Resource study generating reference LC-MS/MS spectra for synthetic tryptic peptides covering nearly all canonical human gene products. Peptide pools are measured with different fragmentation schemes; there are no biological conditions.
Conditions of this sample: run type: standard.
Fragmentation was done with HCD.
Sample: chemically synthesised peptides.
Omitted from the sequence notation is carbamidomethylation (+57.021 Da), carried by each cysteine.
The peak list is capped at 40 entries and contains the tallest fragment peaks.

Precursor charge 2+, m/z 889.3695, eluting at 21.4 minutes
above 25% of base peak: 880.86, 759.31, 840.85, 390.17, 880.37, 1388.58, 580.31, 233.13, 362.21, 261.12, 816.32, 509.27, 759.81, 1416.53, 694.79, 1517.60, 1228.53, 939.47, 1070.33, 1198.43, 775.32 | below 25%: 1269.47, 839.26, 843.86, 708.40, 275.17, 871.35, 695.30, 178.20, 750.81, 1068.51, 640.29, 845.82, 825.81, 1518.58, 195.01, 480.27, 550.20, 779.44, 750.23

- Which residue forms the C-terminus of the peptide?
  Lysine (K)

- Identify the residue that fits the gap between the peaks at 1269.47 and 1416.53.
  That is a gap of 147.06, so it matches phenylalanine (F) (residue mass 147.07).

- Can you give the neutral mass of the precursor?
  1776.724 Da [(m/z − 1.00728) × 2].

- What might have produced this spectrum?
  1. PYECCECAKAFSQK | 99%

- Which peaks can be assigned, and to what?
  - 233.13: a2
- 261.12: b2
- 275.17: y2
- 362.21: y3
- 390.17: b3
- 509.27: y4
- 550.20: b4
- 580.31: y5
- 694.79: y11++
- 708.40: y6
- 750.81: y12-NH3++
- 759.31: y12++
- 779.44: y7
- 816.32: b13++
- 839.26: b6
- 840.85: y13++
- 880.37: prec-H2O++
- 880.86: prec-NH3++
- 939.47: y8
- 1068.51: y9
- 1070.33: b8
- 1198.43: b9
- 1228.53: y10
- 1269.47: b10
- 1388.58: y11
- 1416.53: b11
- 1517.60: y12

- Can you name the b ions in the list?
  b2, b3, b4, b6, b8, b9, b10, b11 and b13.